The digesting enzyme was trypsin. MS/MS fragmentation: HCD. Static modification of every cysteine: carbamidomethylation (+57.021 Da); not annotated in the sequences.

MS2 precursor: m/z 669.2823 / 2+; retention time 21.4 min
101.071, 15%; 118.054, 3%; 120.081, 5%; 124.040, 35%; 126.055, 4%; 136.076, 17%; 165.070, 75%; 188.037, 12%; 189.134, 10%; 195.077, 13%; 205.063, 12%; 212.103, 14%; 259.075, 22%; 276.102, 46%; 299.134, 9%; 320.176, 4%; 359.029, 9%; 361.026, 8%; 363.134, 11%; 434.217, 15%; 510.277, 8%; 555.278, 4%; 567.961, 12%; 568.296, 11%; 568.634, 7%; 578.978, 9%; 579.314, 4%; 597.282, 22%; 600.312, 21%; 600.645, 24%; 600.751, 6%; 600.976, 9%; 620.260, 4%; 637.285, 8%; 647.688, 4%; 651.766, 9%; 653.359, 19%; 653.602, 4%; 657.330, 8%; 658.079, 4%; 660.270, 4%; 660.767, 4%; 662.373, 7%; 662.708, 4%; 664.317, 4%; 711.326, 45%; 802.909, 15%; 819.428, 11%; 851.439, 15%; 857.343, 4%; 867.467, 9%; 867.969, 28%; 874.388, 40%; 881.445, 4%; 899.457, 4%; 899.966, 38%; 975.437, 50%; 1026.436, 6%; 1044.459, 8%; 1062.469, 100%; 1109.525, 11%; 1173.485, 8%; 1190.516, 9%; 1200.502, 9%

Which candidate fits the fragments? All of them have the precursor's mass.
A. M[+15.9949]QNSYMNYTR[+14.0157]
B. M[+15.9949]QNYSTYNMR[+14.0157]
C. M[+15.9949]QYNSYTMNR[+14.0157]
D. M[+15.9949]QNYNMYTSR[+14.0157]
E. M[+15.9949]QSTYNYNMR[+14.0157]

M[+15.9949]QSTYNYNMR[+14.0157], listed as E. How many b and y ions match? 4 for A, 7 for B, 5 for C, 4 for D and 10 for E.

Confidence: very strong, 99%
Peak assignments: imm Q (101.071), imm Y (136.076), y1 (189.134), b2-CH4SO (212.103), b2-NH3 (259.075), b2 (276.102), b3-CH4SO (299.134), y2 (320.176), b3 (363.134), y3 (434.217), y4 (597.282), precursor-CH4SO++ (637.285), precursor-NH3++ (660.767), y5 (711.326), y6 (874.388), y7 (975.437), y8-H2O (1044.459), y8 (1062.469)